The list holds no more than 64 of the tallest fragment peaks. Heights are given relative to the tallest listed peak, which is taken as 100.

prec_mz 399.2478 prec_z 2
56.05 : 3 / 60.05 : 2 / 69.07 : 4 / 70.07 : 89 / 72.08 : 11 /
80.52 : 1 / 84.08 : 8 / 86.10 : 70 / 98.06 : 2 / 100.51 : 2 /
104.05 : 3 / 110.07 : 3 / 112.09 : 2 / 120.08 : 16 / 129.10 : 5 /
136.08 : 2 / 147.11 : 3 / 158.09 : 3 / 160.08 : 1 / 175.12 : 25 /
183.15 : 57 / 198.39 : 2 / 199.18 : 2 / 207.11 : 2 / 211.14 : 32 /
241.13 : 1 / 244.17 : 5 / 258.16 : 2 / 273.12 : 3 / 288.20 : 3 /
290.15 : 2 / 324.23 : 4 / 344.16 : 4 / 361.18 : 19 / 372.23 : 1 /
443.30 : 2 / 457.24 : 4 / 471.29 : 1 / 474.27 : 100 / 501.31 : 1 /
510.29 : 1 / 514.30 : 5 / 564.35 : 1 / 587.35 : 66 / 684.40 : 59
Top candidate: IPLLADR, probability 99%
Explained intensity: 85%
Backbone bonds with an ion: 6 of 6
Neutral mass: 796.481 Da
Fragment assignments: 474.27 = y4; 70.07 = P immonium; 86.10 = L/I immonium; 587.35 = y5; 684.40 = y6; 183.15 = a2; 211.14 = b2; 175.12 = y1; 361.18 = y3; 324.23 = b3; 344.16 = y3-NH3; 457.24 = y4-NH3; 273.12 = y2-NH3; 158.09 = y1-NH3; 290.15 = y2; 112.09 = R-NH3 immonium; 510.29 = int(PLLAD)

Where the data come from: Sample: Schistosoma mansoni. Conditions of this sample: material: esophageal fragment; time: adult, 45 days after mouse infection. Protease for the digest: trypsin.